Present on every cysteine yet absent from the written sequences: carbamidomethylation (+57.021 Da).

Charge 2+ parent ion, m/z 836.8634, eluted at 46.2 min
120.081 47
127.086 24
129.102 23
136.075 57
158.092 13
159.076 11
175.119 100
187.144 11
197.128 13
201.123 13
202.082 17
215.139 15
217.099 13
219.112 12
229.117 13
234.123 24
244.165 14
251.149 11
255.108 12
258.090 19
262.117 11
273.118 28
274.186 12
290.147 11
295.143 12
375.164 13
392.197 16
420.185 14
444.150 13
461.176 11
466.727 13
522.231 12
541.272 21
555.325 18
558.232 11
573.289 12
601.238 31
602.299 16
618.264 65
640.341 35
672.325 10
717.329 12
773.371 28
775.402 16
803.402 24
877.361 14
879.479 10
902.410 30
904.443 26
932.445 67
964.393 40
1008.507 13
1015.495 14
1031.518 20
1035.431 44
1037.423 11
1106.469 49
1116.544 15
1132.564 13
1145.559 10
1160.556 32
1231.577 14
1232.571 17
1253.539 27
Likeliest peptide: ASNFFAASCVPCADR, firm, 99%
PTMs: only the fixed ones; Backbone bonds with an ion: 11 of 14; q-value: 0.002; From protein: Serotransferrin (LOC102544452, A0ABM5CQ71); Measured neutral mass: 1671.712 Da
Ions assigned: y1 at 175.119; y2 at 290.147; y5 at 618.264; y6 at 717.329; y7 at 877.361; y8 at 964.393; y9 at 1035.431; y10 at 1106.469; y11 at 1253.539; b2 at 159.076; b3 at 273.118; b4 at 420.185; y1-NH3 at 158.092; y5-NH3 at 601.238; b3-H2O at 255.108; internal PCAD at 444.150; imm F at 120.081

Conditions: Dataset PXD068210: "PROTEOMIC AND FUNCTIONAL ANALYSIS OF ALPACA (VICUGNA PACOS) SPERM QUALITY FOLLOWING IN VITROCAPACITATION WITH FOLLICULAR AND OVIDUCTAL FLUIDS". The sample analysed here came from Vicugna pacos. Recorded for this sample: material: follicular fluid; time: preovulatory (7-9 mm follicles). Digestion enzyme: trypsin. The instrument was Q Exactive, and the fragmentation method was HCD.